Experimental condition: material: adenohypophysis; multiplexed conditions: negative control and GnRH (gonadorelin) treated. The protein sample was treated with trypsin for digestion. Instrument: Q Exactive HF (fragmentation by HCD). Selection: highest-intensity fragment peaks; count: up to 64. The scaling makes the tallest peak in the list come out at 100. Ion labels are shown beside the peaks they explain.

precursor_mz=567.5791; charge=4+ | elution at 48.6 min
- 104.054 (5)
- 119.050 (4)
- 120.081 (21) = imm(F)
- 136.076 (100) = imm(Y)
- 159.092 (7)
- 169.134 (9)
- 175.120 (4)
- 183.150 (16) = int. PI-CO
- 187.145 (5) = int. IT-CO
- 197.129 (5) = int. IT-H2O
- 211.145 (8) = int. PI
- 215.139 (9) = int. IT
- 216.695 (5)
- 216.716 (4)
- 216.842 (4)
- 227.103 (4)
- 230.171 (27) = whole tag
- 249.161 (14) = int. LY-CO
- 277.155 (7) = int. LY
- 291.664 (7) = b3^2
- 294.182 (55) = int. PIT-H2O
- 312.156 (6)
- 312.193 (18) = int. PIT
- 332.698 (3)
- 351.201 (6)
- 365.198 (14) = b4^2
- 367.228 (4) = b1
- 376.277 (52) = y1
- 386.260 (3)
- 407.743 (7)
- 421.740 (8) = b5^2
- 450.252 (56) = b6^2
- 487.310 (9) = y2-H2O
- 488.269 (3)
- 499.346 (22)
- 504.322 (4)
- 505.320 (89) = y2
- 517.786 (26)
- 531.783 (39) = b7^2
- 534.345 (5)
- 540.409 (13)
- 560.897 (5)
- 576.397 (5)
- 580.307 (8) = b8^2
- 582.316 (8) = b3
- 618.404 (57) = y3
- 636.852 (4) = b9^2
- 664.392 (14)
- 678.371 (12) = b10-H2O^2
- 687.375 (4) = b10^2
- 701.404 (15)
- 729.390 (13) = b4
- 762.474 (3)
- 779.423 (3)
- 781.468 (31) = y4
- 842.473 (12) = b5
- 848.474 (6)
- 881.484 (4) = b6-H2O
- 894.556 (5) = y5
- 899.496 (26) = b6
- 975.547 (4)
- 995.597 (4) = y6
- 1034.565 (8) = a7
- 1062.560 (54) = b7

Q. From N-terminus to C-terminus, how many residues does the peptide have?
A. The peptide has 15 residues.

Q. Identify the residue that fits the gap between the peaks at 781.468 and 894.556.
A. Taking the difference yields 113.088, in agreement with leucine or isoleucine (L/I), residue mass 113.084.

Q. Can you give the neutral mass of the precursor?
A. A neutral mass of 2266.287 Da follows from (m/z − 1.00728) × 4.

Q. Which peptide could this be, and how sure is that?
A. [+229.1629]-HSQFIGYPITLYLEK[+229.1629]
ID confidence: near certain, 99%

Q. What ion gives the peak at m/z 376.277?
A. m/z 376.277: y1, the last residue (K), charge 1+.

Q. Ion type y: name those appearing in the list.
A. y1, y2, y3, y4, y5 and y6.

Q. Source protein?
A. Heat shock protein HSP 90-beta (Hsp90ab1, P34058), residues 205 to 219 (other genes whose proteins hold it: 2).

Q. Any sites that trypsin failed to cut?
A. There are none.